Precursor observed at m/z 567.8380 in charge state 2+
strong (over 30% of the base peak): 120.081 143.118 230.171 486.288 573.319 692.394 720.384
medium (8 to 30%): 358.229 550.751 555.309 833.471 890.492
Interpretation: (tmt)-QGASFIGIL (0.50) or (tmt)-QGASFLGIL (0.50)
I/L variants: identical fragment masses.
Identified fragments for the leading candidate: b1 = 358.229, b3 = 486.288, b4 = 573.319, b5 = 720.384, b6 = 833.471, b7 = 890.492, b4-H2O = 555.309, a5 = 692.394, immonium F = 120.081, intact tag = 230.171

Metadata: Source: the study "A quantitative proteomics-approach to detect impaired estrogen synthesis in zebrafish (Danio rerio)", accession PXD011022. The biological source of the sample is Danio rerio. Protease for the digest: trypsin. Source instrument: Q Exactive.